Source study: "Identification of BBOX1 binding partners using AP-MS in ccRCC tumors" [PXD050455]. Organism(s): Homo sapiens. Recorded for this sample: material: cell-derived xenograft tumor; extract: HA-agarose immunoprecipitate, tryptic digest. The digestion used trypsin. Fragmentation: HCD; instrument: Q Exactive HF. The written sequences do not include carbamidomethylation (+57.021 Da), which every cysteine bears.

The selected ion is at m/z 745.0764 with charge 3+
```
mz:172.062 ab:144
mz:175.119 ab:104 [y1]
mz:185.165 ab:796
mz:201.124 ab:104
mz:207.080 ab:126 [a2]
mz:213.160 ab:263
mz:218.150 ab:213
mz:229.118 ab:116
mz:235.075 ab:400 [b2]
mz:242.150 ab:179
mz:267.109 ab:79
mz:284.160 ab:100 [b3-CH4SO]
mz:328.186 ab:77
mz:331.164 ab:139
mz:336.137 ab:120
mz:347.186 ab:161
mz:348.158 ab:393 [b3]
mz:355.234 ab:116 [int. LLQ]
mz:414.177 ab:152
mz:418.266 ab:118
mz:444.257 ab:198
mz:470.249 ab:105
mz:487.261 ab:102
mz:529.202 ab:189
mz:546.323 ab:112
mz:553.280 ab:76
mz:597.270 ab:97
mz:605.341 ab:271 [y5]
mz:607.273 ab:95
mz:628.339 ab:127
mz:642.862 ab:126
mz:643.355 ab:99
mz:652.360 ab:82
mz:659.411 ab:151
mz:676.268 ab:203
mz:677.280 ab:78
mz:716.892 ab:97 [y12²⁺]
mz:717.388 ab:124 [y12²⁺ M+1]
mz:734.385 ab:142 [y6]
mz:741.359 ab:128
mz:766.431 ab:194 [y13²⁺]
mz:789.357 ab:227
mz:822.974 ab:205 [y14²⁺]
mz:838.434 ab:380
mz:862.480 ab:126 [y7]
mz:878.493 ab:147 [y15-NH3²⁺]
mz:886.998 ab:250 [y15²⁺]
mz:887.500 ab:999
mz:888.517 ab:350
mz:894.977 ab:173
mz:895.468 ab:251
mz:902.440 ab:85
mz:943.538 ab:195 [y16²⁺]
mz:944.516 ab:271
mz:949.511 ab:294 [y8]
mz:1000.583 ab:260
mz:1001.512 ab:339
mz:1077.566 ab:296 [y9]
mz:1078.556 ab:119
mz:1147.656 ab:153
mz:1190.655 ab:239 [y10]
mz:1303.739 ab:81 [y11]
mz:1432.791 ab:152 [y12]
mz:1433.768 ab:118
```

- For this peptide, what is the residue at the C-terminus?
  The residue is arginine (R).

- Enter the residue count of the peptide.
  It contains 19 residues.

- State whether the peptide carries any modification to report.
  Yes. To report: oxidation on M1.

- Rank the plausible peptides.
  M[Oxidation]SLLQLVEILQSKEPAYVR - very likely, 90%

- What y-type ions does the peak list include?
  y1, y5, y6, y7, y8, y9, y10, y11, y12, y13, y14, y15 and y16.